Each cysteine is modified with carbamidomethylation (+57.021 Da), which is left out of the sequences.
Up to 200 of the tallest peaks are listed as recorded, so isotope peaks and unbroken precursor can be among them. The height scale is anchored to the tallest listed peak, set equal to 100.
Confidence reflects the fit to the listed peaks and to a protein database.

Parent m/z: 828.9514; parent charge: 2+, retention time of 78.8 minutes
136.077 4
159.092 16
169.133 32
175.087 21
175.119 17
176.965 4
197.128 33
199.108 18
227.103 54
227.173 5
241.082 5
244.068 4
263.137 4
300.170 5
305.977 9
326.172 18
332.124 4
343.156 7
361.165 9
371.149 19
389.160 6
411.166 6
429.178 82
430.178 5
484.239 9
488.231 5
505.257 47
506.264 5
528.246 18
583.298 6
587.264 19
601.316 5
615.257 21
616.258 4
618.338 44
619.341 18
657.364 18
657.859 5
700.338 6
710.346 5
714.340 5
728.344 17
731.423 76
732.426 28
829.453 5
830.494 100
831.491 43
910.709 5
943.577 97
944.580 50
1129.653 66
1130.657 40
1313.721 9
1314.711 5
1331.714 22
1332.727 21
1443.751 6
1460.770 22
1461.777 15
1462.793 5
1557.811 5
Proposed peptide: VPEW(+15.99)WLVILGCIR
Certainty: high
Modifications: oxidation on W4
Molecular formula: C79H121N19O18S
Precursor error: +1.5 ppm
Cleavages seen: 9 of 12
Observed mass: 1655.888 Da
Order not shown by the fragments: L6-V7, G10-I12
Identified fragments: y1 = 175.119; y4 = 505.257; y5 = 618.338; y6 = 731.423; y8 = 943.577; y9 = 1129.653; y10 = 1331.714; y11 = 1460.770; y12 = 1557.811; b2 = 197.128; b3 = 326.172; b4 = 528.246; y4-NH3 = 488.231; y5-NH3 = 601.316; y11-NH3 = 1443.751; a2 = 169.133; int PE-CO = 199.108; int PE = 227.103; int IL = 227.173; int WL = 300.170; int EW(+15.99) = 332.124; int W(+15.99)W-CO = 361.165; int W(+15.99)W = 389.160; int PEW(+15.99)-H2O = 411.166; int PEW(+15.99) = 429.178; int PEW(+15.99)W = 615.257; int PEW(+15.99)WL = 728.344; Imm-W = 159.092; int PEW(+15.99) iso1 = 430.178; y4 iso1 = 506.264; int PEW(+15.99)W iso1 = 616.258; y5 iso1 = 619.341; y6 iso1 = 732.426; y8 iso1 = 944.580; y9 iso1 = 1130.657; y10 iso1 = 1332.727; y11 iso1 = 1461.777

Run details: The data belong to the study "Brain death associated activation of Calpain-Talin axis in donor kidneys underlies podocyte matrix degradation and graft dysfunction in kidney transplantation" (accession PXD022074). The material is from Homo sapiens. The sample: run type: fraction series; material: kidney cortex biopsy, pooled; fraction: gel slice 12. The protease used was trypsin. MS/MS acquired on Q Exactive HF.